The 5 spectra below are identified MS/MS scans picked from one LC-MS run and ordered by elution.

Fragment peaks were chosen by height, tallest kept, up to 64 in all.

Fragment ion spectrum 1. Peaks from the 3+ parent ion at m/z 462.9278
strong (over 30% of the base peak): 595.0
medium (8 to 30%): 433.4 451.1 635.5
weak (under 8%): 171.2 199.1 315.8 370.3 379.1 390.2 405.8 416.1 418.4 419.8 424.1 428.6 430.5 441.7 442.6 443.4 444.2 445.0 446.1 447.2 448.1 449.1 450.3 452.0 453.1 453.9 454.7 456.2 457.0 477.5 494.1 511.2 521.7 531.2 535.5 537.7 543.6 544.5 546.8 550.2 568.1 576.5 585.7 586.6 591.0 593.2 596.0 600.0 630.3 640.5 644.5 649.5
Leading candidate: VVTTRAEVDLQR
Match probability: 0.90
Precursor mass error: -0.8 ppm
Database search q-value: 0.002
Ions assigned: 595.0 y(10)^2+, 635.5 y(11)-H2O^2+, 199.1 b(2), 531.2 y(4), 171.2 a(2), 644.5 y(11)^2+, 416.1 y(3), 544.5 y(9)^2+

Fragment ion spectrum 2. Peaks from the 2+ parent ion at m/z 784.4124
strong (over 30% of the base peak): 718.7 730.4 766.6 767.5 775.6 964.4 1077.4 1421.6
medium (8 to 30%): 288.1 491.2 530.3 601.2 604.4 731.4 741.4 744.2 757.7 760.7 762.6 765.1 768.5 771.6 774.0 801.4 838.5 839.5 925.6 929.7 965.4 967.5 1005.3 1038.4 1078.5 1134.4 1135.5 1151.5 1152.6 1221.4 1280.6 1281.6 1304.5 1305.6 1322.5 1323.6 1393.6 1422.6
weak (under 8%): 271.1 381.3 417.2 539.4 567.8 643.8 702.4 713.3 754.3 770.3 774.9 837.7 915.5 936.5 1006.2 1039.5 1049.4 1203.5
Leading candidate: MREIAEAYLGSTVK
Match probability: 0.99
Precursor mass error: +1.7 ppm
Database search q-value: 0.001
Ions assigned: 775.6 precursor-H2O^2+, 964.4 b(8), 1077.4 b(9), 730.4 b(6), 1421.6 b(13), 718.7 y(13)^2+, 838.5 y(8), 1134.4 b(10), 1078.5 b(9) 13C, 965.4 b(8) 13C, 491.2 y(5), 1422.6 b(13) 13C, 1304.5 b(12)-H2O, 1151.5 y(11), 604.4 y(6), 601.2 b(5), 1322.5 b(12), 801.4 b(7), 1038.4 y(10), 731.4 b(6) 13C, 1280.6 y(12), 1221.4 b(11), 1152.6 y(11) 13C, 839.5 y(8) 13C, 530.3 b(4), 1281.6 y(12) 13C, 967.5 y(9), 288.1 b(2), 1323.6 b(12) 13C, 1135.5 b(10) 13C, 1393.6 a(13), 1049.4 a(9), 1203.5 b(11)-H2O, 1039.5 y(10) 13C, 936.5 a(8), 271.1 b(2)-NH3, 713.3 b(6)-NH3, 539.4 b(9)^2+

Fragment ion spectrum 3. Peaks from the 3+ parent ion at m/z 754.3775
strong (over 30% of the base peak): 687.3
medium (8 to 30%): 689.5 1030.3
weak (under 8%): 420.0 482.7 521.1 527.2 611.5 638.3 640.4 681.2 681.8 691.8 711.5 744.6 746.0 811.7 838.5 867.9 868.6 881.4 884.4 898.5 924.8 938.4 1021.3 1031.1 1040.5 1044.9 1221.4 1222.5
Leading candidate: AMPNILMLRPADGNETAGAYR
Match probability: 0.99
Precursor mass error: +0.6 ppm
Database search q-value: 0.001
Ions assigned: 687.3 y(19)^3+, 1030.3 y(19)^2+, 689.5 y(13)^2+, 811.7 y(15)^2+, 611.5 y(12)^2+, 867.9 y(16)^2+, 1221.4 y(12), 521.1 b(9)^2+, 681.8 b(13)-H2O^2+, 746.0 y(14)^2+, 1222.5 y(12) 13C

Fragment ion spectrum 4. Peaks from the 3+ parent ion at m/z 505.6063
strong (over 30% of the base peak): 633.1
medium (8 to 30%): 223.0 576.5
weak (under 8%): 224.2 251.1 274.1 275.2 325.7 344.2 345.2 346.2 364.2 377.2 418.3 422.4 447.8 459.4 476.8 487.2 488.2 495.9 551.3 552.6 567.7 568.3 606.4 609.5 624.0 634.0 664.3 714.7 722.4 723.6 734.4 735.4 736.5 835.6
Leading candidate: SYLQEMLTFVKR
Match probability: 0.99
Precursor mass error: +0.5 ppm
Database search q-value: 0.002
Ions assigned: 633.1 y(10)^2+, 576.5 y(9)^2+, 223.0 a(2), 251.1 b(2), 422.4 y(10)^3+, 476.8 y(11)^3+

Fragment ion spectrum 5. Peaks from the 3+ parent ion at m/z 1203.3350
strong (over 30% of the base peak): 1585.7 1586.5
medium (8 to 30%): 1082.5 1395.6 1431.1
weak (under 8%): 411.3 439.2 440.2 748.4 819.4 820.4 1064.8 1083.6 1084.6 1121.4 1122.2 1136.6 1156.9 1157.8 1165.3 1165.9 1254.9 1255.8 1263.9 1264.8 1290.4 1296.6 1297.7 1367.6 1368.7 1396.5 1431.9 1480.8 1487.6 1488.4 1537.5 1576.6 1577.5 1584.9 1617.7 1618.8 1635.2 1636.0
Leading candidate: DSHVPVLAPLPIGFAVFMVHLATIPVTGTGINPAR
Match probability: 0.90
Precursor mass error: +2.3 ppm
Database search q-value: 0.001
Ions assigned: 1585.7 y(31)^2+, 1395.6 y(27)^2+, 1082.5 y(11), 1431.1 y(28)^2+, 1083.6 y(11) 13C, 1263.9 b(24)^2+, 1367.6 y(14), 819.4 b(8), 1487.6 y(29)^2+, 1368.7 y(14) 13C, 1480.8 y(15), 820.4 b(8) 13C

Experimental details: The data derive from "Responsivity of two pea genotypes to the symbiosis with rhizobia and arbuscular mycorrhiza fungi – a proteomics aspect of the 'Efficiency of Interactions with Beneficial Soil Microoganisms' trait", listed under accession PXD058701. The origin of the sample is Lathyrus oleraceus. Sample details: strain: k-8274 (cv. Vendevil, highly responsive); material: root; treatment: Rhizobium leguminosarum bv. viciae RCAM 1026 + arbuscular mycorrhizal fungi; time: 4 weeks growth; medium: non-sterile soil. Digestion: trypsin. For these measurements the instrument was LTQ Orbitrap and fragmentation was done by CID. Expect fragment mass errors of up to 0.5 m/z.